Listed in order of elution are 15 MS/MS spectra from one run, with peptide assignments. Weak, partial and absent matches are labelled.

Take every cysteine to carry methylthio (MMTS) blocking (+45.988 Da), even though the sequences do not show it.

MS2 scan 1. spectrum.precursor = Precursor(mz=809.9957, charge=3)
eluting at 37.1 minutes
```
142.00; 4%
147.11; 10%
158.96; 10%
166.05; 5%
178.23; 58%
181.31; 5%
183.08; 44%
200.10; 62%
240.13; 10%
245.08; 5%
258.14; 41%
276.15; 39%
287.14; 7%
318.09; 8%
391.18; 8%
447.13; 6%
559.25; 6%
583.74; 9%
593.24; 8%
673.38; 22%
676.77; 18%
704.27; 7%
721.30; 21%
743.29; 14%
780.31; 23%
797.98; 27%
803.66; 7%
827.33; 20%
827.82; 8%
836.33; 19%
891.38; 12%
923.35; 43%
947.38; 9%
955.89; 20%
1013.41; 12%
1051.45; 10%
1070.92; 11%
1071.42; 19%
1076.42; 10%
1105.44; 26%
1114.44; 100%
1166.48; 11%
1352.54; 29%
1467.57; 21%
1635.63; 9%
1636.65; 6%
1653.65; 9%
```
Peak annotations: [(147.11, "y1 +K"), (276.15, "y2 +E"), (391.18, "y3 +D"), (593.24, "y5 +SD"), (721.30, "y6 +Q"), (836.33, "y7 +D"), (923.35, "y8 +S"), (1051.45, "y9 +K"), (1166.48, "y10 +D"), (583.74, "y10^2"), (1352.54, "y12 +GE"), (676.77, "y12^2"), (1467.57, "y13 +D"), (1653.65, "y14 +W"), (827.33, "y14^2"), (891.38, "y15^2 +K"), (955.89, "y16^2 +E"), (1013.41, "y17^2 +D"), (1070.92, "y18^2 +D"), (1114.44, "y19^2 +S"), (743.29, "y19^3"), (200.10, "b2 +AQ"), (287.14, "b3 +S"), (1076.42, "b19^2"), (258.14, "y2-18"), (704.27, "y6-17"), (1635.63, "y14-18"), (947.38, "y16-17^2"), (1105.44, "y19-18^2"), (183.08, "b2-17"), (803.66, "parent-18^3"), (245.08, "int. DE"), (318.09, "int. SDD"), (447.13, "int. SDDE"), (559.25, "int. DEKW"), (1071.42, "y18^2 iso1")]
Peptide matches:
  AQSDDEKWDGEDKSDQSDDEK via the M+1 peak, 99%

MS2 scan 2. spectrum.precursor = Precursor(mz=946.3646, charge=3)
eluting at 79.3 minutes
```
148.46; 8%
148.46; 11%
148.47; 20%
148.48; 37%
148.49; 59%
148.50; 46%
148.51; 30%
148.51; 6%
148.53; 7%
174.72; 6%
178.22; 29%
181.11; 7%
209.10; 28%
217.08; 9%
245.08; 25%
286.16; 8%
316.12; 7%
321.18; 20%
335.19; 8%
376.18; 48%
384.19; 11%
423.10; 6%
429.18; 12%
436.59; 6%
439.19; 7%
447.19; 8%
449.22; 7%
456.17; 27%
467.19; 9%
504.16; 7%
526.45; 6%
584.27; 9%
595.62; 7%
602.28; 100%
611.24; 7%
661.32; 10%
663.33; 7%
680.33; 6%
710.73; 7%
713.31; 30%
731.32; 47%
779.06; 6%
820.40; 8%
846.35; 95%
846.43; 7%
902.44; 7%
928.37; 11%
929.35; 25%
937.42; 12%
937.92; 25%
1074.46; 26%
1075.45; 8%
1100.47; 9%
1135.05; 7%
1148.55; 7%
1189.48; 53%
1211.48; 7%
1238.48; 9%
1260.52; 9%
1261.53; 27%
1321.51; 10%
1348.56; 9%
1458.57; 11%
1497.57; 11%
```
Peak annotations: [(376.18, "y4"), (602.28, "y6 +PE"), (731.32, "y7 +E"), (846.35, "y8 +D"), (1074.46, "y10 +EV"), (1189.48, "y11 +D"), (1260.52, "y12 +A"), (447.19, "b6"), (1238.48, "b14"), (584.27, "y6-18"), (713.31, "y7-18"), (429.18, "b6-18"), (1321.51, "b15-18"), (316.12, "int. ADE"), (423.10, "int. CSAD"), (456.17, "int. PEGGD"), (1261.53, "y12 iso1")]
Peptide matches:
  GSSSGATQDSDSSATCSADEVDEPEGGDK via the M+2 peak, 90%

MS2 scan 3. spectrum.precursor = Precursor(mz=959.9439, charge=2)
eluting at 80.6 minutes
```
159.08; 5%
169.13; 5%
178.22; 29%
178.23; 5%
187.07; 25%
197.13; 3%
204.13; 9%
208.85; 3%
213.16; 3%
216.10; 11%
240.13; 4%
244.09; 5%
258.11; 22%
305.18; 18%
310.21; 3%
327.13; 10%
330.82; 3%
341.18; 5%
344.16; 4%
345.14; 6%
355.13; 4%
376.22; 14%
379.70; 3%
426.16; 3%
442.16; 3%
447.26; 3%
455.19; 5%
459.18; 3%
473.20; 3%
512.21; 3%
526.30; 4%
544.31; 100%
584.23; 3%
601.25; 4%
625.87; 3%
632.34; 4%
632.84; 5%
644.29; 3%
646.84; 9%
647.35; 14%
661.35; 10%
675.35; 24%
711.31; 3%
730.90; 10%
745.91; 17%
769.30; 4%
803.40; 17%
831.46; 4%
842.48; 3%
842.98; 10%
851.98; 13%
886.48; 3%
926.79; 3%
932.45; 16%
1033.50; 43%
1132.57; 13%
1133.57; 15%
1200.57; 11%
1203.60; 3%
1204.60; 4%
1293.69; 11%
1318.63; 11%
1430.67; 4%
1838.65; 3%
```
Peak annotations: [(204.13, "y2 +GK"), (305.18, "y3 +T"), (376.22, "y4 +A"), (447.26, "y5 +A"), (544.31, "y6 +P"), (675.35, "y7 +M"), (803.40, "y9 +GA"), (932.45, "y10 +E"), (1033.50, "y11 +T"), (1132.57, "y12 +V"), (1203.60, "y13 +A"), (1318.63, "y14 +D"), (187.07, "b2 +N[Deamidated]A"), (258.11, "b3 +A"), (345.14, "b4 +S"), (473.20, "b5 +Q"), (601.25, "b6 +Q"), (526.30, "y6-18"), (327.13, "b4-18"), (455.19, "b5-18"), (584.23, "b6-17"), (769.30, "b8-18"), (159.08, "a2"), (216.10, "int. SQ"), (240.13, "int. PAA"), (244.09, "int. QD"), (341.18, "int. PAAT"), (344.16, "int. SQQ"), (459.18, "int. SQQD"), (1133.57, "y12 iso1"), (1204.60, "y13 iso1")]
Peptide matches:
  N[Deamidated]AASQQDAVTEGAMPAATGK, 99%

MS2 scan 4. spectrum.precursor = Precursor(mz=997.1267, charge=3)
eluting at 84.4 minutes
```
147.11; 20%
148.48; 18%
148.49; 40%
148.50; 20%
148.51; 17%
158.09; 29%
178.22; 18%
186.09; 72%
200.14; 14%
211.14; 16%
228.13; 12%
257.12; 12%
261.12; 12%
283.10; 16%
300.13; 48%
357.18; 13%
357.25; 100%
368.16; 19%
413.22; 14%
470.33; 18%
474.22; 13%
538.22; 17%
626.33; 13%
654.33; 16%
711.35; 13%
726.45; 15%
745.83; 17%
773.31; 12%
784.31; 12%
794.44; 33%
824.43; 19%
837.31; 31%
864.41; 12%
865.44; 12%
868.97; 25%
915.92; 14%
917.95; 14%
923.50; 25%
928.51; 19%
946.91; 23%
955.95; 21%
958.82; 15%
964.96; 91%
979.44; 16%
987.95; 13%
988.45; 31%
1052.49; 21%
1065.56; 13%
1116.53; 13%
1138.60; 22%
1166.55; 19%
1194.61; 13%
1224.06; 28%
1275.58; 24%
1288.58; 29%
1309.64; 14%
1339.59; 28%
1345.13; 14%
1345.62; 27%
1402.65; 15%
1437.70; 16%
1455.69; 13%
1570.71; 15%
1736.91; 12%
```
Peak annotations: [(147.11, "y1 +K"), (357.25, "y3 +PL"), (470.33, "y4 +L"), (726.45, "y6 +QQ"), (928.51, "y8 +SD"), (1065.56, "y9 +H"), (1194.61, "y10 +E"), (1309.64, "y11 +D"), (1437.70, "y12 +Q"), (1166.55, "y19^2"), (1224.06, "y20^2 +D"), (1288.58, "y21^2 +E"), (1345.13, "y22^2 +L"), (186.09, "b2 +NA"), (300.13, "b3 +N"), (413.22, "b4 +L"), (283.10, "b3-17"), (158.09, "a2"), (357.18, "int. NLE"), (1345.62, "y22^2 iso1")]
Peptide matches:
  NANLEDTQNMEYKQDEHSDQQLPLK via the M+1 peak, 99%

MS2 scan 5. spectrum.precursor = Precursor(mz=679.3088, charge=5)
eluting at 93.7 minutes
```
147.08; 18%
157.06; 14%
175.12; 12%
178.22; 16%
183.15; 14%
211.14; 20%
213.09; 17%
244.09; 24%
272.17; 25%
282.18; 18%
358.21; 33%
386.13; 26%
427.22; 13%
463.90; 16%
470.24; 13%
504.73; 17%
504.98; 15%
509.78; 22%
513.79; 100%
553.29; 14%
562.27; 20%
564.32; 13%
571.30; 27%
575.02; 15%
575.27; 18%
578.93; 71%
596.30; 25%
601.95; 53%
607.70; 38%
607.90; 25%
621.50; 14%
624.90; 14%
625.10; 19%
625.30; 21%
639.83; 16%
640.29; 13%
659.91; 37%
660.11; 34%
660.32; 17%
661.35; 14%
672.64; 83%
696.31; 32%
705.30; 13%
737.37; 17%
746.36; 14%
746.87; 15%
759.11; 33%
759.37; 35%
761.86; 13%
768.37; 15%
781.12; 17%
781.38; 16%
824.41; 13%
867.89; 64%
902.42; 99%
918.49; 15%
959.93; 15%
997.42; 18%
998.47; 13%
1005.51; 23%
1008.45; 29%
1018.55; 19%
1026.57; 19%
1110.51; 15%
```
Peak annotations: [(175.12, "y1 +R"), (272.17, "y2 +P"), (358.21, "y6^2"), (1026.57, "y9 +PVD"), (513.79, "y9^2"), (571.30, "y10^2 +D"), (639.83, "y11^2 +H"), (761.86, "y13^2 +DE"), (705.30, "y18^3"), (998.47, "b9"), (427.22, "b12^3 +PLA"), (746.36, "b14^2 +PD"), (902.42, "y16-98^2"), (959.93, "y17-98^2"), (1008.45, "y18-98^2"), (157.06, "b2-18"), (244.09, "b3-18"), (596.30, "b11-17^2"), (737.37, "b14-18^2"), (147.08, "a2"), (282.18, "int. PLA"), (746.87, "b14^2 iso1")]
Peptide matches:
  SSSPTSHWKPLAPDPS[Phospho]DDEHDPVDSISRPR, 85%

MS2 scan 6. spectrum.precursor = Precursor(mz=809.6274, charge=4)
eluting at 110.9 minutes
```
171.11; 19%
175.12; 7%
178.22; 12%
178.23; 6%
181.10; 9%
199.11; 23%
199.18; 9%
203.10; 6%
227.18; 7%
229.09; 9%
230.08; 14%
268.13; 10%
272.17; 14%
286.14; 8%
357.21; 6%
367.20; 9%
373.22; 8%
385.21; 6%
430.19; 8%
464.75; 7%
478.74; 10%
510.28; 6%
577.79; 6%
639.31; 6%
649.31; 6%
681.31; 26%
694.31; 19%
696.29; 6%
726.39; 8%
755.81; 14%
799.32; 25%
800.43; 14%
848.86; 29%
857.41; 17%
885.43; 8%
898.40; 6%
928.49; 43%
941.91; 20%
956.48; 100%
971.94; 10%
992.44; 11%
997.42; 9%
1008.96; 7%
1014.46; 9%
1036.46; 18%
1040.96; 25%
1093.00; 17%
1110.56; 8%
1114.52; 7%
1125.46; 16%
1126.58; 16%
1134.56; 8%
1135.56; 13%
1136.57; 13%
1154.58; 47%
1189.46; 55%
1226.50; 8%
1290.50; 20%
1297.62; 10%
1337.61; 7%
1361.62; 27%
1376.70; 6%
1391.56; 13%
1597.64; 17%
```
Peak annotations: [(175.12, "y1 +R"), (272.17, "y2 +P"), (373.22, "y3 +T"), (510.28, "y4 +H"), (885.43, "y7 +EVM[Oxidation]"), (1014.46, "y8 +E"), (1361.62, "y11 +PSY"), (681.31, "y11^2"), (755.81, "y12^2 +C"), (1597.64, "y13 +S"), (799.32, "y13^2"), (848.86, "y14^2 +V"), (898.40, "y15^2 +V"), (941.91, "y16^2 +S"), (992.44, "y17^2 +T"), (1040.96, "y18^2 +P"), (694.31, "y18^3"), (857.41, "b8"), (956.48, "b9 +V"), (478.74, "b9^2"), (1154.58, "b11 +PT"), (577.79, "b11^2"), (1297.62, "y11-64"), (649.31, "y11-64^2"), (1008.96, "y18-64^2"), (1136.57, "b11-18"), (203.10, "a2"), (928.49, "a9"), (1126.58, "a11"), (171.11, "int. PT-28"), (181.10, "int. PT-18"), (199.11, "int. PT"), (268.13, "int. PTS-18"), (286.14, "int. PTS"), (385.21, "int. PTSV")]
Peptide matches:
  TEQSRPTGVPTPTSVVSCPSYEEVM[Oxidation]HTPR via the M+1 peak, 99%

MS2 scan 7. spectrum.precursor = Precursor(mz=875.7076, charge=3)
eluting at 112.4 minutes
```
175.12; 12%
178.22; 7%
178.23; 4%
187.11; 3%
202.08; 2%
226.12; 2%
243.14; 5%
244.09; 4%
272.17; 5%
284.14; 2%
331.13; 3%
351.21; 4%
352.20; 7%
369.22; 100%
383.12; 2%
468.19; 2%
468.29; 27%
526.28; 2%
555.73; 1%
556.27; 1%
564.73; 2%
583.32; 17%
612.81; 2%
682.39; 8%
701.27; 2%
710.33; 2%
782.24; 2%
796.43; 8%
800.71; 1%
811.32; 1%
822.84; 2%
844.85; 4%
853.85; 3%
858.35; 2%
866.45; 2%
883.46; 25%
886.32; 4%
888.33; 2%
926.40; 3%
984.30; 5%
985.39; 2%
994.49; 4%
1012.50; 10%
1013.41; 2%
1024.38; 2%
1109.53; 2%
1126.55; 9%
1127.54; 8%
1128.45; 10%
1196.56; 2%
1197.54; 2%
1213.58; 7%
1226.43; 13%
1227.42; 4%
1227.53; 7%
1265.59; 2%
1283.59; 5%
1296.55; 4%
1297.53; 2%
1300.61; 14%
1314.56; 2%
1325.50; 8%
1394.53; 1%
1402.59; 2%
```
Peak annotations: [(175.12, "y1 +R"), (272.17, "y2 +P"), (369.22, "y3 +P"), (468.29, "y4 +V"), (583.32, "y5 +D"), (682.39, "y6 +V"), (796.43, "y7 +N"), (883.46, "y8 +S"), (1012.50, "y9 +E"), (1126.55, "y10 +N"), (1213.58, "y11 +S"), (1300.61, "y12 +S"), (243.14, "b2 +KN"), (526.28, "b4 +PW"), (1024.38, "b8"), (1226.43, "b10 +SD"), (1325.50, "b11 +V"), (351.21, "y3-18"), (352.20, "y3-17"), (994.49, "y9-18"), (1109.53, "y10-17"), (1196.56, "y11-17"), (1283.59, "y12-17"), (226.12, "b2-17"), (710.33, "b6-98"), (926.40, "b8-98"), (1128.45, "b10-98"), (564.73, "b10-98^2"), (1227.53, "b11-98"), (1314.56, "b12-98"), (1394.53, "b12-18"), (822.84, "b15-98^2"), (187.11, "int. VS"), (202.08, "int. SN"), (244.09, "int. NE"), (284.14, "int. PW"), (331.13, "int. SNE"), (782.24, "int. PWS[Phospho]DSE")]
Peptide matches:
  KNPWS[Phospho]DSESDVSSNESNVDVPPR, 70%
  KNPWSDS[Phospho]ESDVSSNESNVDVPPR, 25%
The peaks do not settle the modification site.

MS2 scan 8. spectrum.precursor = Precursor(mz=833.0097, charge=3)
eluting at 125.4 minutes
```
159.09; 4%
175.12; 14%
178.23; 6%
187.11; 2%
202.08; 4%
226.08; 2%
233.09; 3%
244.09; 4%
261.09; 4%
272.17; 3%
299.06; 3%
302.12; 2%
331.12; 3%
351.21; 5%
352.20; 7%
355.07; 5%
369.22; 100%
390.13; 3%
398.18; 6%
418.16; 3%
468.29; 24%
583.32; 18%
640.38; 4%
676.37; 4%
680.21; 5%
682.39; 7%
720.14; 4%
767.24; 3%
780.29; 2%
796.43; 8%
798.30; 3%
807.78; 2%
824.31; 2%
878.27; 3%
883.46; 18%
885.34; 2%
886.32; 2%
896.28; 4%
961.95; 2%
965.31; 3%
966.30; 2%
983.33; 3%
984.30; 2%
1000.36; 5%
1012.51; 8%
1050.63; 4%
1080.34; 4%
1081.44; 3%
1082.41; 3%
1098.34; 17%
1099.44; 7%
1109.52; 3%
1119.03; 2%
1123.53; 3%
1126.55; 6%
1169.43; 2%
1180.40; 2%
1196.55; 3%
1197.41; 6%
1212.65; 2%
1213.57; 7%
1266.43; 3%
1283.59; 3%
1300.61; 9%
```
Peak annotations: [(175.12, "y1 +R"), (272.17, "y2 +P"), (369.22, "y3 +P"), (468.29, "y4 +V"), (583.32, "y5 +D"), (682.39, "y6 +V"), (796.43, "y7 +N"), (883.46, "y8 +S"), (1012.51, "y9 +E"), (1126.55, "y10 +N"), (1213.57, "y11 +S"), (1300.61, "y12 +S"), (398.18, "b3 +NPW"), (680.21, "b5 +S[Phospho]D"), (767.24, "b6 +S"), (896.28, "b7 +E"), (1098.34, "b9 +SD"), (1197.41, "b10 +V"), (351.21, "y3-18"), (352.20, "y3-17"), (1109.52, "y10-17"), (1196.55, "y11-17"), (1283.59, "y12-17"), (798.30, "b7-98"), (878.27, "b7-18"), (885.34, "b8-98"), (965.31, "b8-18"), (1000.36, "b9-98"), (1080.34, "b9-18"), (1099.44, "b10-98"), (1266.43, "b11-18"), (187.11, "int. VS"), (202.08, "int. SN"), (226.08, "int. NE-18"), (244.09, "int. NE"), (331.12, "int. SNE"), (418.16, "int. SSNE"), (159.09, "W immonium")]
Peptide matches:
  NPWS[Phospho]DSESDVSSNESNVDVPPR, 90%
  NPWSDS[Phospho]ESDVSSNESNVDVPPR, 5%
The peaks do not settle the modification site.

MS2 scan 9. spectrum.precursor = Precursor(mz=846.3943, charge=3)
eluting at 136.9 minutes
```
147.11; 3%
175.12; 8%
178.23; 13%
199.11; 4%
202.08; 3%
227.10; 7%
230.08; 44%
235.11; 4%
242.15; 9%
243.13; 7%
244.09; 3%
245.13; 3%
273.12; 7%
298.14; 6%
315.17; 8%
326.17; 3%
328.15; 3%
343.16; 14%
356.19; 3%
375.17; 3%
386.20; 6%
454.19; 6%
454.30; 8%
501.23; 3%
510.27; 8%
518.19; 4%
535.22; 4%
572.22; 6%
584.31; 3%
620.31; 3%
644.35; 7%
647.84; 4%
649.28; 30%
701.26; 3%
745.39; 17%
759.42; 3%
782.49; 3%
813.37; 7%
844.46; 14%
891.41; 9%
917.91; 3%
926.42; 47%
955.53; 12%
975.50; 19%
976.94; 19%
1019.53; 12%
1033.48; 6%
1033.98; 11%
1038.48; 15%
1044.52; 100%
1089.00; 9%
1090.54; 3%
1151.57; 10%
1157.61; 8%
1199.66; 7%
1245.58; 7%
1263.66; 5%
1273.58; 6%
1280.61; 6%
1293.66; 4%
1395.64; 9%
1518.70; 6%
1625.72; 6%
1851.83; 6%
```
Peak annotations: [(175.12, "y1 +R"), (649.28, "y5"), (891.41, "y7 +NK"), (1038.48, "y8 +F"), (1151.57, "y9 +I"), (1280.61, "y10 +E"), (1395.64, "y11 +D"), (1625.72, "y13 +TE"), (813.37, "y13^2"), (1851.83, "y15 +PE"), (926.42, "y15^2"), (976.94, "y16^2 +T"), (1033.48, "y17^2 +L"), (230.08, "b2 +DN"), (343.16, "b3 +I"), (584.31, "b5 +QL"), (917.91, "y15-17^2"), (1089.00, "y18-17^2"), (454.19, "b4-17"), (202.08, "a2"), (315.17, "a3"), (199.11, "int. TP"), (227.10, "int. PE"), (242.15, "int. IQ"), (243.13, "int. EI"), (328.15, "int. TPE"), (356.19, "int. NIQ"), (572.22, "int. PETED"), (701.26, "int. PETEDE"), (1033.98, "y17^2 iso1")]
Peptide matches:
  DNIQLTPETEDEIFNKPECVR via the M+1 peak, 99%

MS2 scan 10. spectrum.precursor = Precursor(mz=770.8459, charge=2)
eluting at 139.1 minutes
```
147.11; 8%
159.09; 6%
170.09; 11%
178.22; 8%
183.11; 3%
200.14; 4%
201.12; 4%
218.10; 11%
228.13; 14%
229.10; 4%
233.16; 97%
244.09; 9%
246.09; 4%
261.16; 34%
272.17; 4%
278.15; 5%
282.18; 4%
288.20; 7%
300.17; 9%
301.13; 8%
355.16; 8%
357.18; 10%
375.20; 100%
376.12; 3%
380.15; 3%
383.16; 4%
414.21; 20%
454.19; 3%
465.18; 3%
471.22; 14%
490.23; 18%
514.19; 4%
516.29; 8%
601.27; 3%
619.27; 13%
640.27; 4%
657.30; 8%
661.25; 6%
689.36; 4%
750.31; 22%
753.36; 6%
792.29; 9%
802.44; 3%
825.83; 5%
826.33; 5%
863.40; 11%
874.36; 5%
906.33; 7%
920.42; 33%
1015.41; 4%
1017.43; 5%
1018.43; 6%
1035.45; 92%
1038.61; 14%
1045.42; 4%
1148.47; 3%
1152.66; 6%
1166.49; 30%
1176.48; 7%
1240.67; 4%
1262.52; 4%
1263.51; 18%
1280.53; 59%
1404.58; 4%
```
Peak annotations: [(147.11, "y1 +K"), (278.15, "y2 +M"), (490.23, "y4 +DP"), (619.27, "y5 +E"), (750.31, "y6 +M"), (863.40, "y7 +L"), (920.42, "y8 +G"), (1035.45, "y9 +N[Deamidated]"), (1280.53, "y11 +NM"), (261.16, "b2 +FI"), (375.20, "b3 +N"), (1166.49, "b10"), (601.27, "y5-18"), (1017.43, "y9-18"), (1018.43, "y9-17"), (1262.52, "y11-18"), (1263.51, "y11-17"), (1148.47, "b10-18"), (233.16, "a2"), (200.14, "int. IN-28"), (218.10, "int. NM-28"), (228.13, "int. IN"), (229.10, "int. PM"), (246.09, "int. NM"), (376.12, "int. MED")]
Peptide matches:
  FINMN[Deamidated]GLMEDPMK, 99%

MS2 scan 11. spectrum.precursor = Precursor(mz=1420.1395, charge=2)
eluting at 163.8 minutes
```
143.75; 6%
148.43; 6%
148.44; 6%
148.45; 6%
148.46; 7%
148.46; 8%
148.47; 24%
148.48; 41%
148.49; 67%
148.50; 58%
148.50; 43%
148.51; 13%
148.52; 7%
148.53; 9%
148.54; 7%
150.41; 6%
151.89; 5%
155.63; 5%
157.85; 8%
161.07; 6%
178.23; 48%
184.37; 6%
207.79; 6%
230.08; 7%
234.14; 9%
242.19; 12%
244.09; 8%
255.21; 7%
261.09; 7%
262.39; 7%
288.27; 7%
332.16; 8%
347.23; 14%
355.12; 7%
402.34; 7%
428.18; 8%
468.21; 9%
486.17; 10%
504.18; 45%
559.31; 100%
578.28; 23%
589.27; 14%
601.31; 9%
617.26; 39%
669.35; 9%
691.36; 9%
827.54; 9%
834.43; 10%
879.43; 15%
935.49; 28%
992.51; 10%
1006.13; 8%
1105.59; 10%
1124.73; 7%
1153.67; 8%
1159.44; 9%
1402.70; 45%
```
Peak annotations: [(234.14, "y2 +SK"), (347.23, "y3 +L"), (559.31, "y5 +PD"), (834.43, "y7 +FQ"), (935.49, "y8 +T"), (244.09, "b3 +AGD"), (504.18, "b5 +ME"), (617.26, "b6 +L"), (669.35, "y6-18"), (486.17, "b5-18"), (589.27, "a6"), (332.16, "int. PFS")]
Peptide matches:
  AGDMELKPFSGEDYTCITFQPDLSK via the M+1 peak, 90%

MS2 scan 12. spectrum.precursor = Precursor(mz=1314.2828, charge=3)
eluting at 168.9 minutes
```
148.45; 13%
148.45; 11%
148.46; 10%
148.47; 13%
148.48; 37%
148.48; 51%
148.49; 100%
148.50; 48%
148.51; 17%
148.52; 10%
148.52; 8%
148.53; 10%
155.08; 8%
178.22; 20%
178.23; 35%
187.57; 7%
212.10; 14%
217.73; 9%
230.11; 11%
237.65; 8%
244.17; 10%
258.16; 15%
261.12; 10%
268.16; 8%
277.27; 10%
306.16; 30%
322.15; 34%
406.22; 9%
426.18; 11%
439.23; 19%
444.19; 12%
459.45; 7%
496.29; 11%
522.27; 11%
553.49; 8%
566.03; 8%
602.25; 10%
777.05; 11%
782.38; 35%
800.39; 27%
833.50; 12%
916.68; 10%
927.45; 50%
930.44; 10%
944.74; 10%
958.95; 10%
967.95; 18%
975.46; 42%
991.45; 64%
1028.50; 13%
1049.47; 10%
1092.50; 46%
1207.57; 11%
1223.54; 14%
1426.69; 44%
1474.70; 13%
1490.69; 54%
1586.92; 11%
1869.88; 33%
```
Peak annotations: [(322.15, "y2 +M[Oxidation]R"), (991.45, "y9"), (1092.50, "y10 +T"), (1223.54, "y11 +M"), (1490.69, "y14 +PGL"), (230.11, "b2 +QT"), (1207.57, "b11"), (258.16, "y2-64"), (927.45, "y9-64"), (1028.50, "y10-64"), (1426.69, "y14-64"), (1869.88, "y19-64"), (212.10, "b2-18"), (602.25, "b6-17"), (930.44, "b9-17"), (268.16, "int. PGL"), (439.23, "int. PGGLN"), (444.19, "int. PGGMT")]
Peptide matches:
  QTQFGGLNTPYPGGLNTPYPGGMTPGLMTPGTGELDM[Oxidation]R via the M+1 peak, 30%
  QTQFGGLNTPYPGGLNTPYPGGMTPGLMTP[Oxidation]GTGELDMR via the M+1 peak, 25%
The peaks do not settle the modification site.

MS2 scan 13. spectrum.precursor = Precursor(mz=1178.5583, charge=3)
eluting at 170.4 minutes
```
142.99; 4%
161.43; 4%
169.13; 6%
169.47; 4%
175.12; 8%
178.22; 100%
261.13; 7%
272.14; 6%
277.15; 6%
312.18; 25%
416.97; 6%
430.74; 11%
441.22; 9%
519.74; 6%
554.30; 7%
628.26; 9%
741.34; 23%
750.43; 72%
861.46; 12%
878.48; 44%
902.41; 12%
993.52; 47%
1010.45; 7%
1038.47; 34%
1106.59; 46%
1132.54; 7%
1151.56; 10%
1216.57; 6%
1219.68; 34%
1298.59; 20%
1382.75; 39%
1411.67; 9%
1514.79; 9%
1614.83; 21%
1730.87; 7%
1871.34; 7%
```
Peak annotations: [(175.12, "y1 +R"), (312.18, "y2 +H"), (441.22, "y3 +E"), (554.30, "y4 +I"), (750.43, "y6 +PV"), (878.48, "y7 +Q"), (993.52, "y8 +D"), (1106.59, "y9 +L"), (1219.68, "y10 +L"), (1382.75, "y11 +Y"), (1614.83, "y13 +TM"), (741.34, "b7"), (1038.47, "b10 +PAE"), (1151.56, "b11 +L"), (1298.59, "b12 +M[Oxidation]"), (1411.67, "b13 +L"), (861.46, "y7-17"), (430.74, "y7-18^2"), (261.13, "int. LM[Oxidation]"), (277.15, "int. YL"), (628.26, "int. PGQTED")]
Peptide matches:
  LPGQTEDPAELM[Oxidation]LDNYDTMYLLDQPVIEHR via the M+1 peak, 98%

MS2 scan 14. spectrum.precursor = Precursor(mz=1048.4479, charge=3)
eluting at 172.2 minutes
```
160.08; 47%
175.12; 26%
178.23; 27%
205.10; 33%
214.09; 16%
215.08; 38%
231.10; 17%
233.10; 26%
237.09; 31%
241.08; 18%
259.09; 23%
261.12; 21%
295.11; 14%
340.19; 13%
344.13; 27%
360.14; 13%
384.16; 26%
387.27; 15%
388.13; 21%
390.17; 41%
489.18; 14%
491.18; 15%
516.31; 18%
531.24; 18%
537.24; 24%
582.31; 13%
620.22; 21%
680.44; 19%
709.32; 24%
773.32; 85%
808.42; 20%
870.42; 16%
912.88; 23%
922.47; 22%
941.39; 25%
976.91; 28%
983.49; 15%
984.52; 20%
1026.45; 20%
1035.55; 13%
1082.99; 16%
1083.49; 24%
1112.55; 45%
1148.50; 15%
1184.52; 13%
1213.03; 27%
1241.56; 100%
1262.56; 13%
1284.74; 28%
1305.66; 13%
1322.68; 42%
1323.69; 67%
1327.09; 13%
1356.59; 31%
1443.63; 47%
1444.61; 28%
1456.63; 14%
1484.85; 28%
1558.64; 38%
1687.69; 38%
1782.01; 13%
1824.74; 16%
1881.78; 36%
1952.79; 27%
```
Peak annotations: [(175.12, "y1 +R"), (387.27, "y3 +LV"), (516.31, "y4 +E"), (808.42, "y6 +YE"), (922.47, "y7 +N"), (1035.55, "y8 +I"), (1241.56, "y10 +GC"), (1356.59, "y11 +N[Deamidated]"), (1443.63, "y12 +S"), (1558.64, "y13 +D"), (1687.69, "y14 +E"), (1824.74, "y15 +H"), (912.88, "y15^2"), (1881.78, "y16 +G"), (941.39, "y16^2"), (1952.79, "y17 +A"), (976.91, "y17^2"), (1026.45, "y18^2 +V"), (1082.99, "y19^2 +L"), (1148.50, "y20^2 +M"), (1213.03, "y21^2 +E"), (1327.09, "y23^2 +EV"), (233.10, "b2 +MT"), (491.18, "b4 +EE"), (620.22, "b5 +E"), (1262.56, "b11"), (1456.63, "b13 +GH"), (215.08, "b2-18"), (344.13, "b3-18"), (205.10, "a2"), (231.10, "int. TE"), (241.08, "int. EE-18"), (259.09, "int. EE"), (360.14, "int. TEE"), (388.13, "int. EEE"), (489.18, "int. TEEE"), (1083.49, "y19^2 iso1")]
Peptide matches:
  MTEEEVEMLVAGHEDSN[Deamidated]GCINYEELVR, 99%

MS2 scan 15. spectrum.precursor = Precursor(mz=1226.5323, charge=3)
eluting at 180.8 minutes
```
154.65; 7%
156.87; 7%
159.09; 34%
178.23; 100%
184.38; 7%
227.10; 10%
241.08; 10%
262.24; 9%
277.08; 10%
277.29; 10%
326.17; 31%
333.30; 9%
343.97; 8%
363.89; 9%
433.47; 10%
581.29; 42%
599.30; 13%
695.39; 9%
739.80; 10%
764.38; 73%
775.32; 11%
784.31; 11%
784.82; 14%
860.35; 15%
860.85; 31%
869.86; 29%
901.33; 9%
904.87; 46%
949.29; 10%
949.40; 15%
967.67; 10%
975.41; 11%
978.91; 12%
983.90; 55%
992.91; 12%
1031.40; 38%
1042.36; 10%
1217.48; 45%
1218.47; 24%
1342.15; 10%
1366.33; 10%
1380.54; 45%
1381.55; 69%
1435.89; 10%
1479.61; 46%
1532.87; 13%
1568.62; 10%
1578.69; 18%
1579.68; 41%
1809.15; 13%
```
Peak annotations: [(1031.40, "y8"), (1217.48, "y9 +W"), (1380.54, "y10 +Y"), (1479.61, "y11 +V"), (1578.69, "y12 +V"), (784.31, "b14^2"), (949.40, "b18^2"), (992.91, "b19^2 +S"), (739.80, "b13-18^2"), (775.32, "b14-18^2"), (904.87, "b17-18^2"), (983.90, "b19-18^2"), (159.09, "W immonium"), (1381.55, "y10 iso1"), (1579.68, "y12 iso1")]
Peptide matches:
  MYFLTAHHCGMGTASTAASIVVYWNYQNSTCR via the M+2 peak, 90%

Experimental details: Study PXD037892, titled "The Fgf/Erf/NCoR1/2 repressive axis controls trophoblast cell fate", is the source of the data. Sample source (organism): Mus musculus. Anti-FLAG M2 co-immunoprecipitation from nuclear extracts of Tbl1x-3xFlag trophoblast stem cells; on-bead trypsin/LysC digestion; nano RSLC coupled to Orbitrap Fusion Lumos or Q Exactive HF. Conditions of this sample: strain: TSGFP trophoblast stem cell line; material: trophoblast stem cells; genotype: Tbl1x-3xFlag overexpression; treatment: PD0325901; dose: 3 µM; extract: anti-FLAG co-immunoprecipitation of nuclear extract, on-bead digest; method: Orbitrap Fusion Lumos. Proteins were proteolysed with trypsin. Tandem mass spectra were obtained by HCD.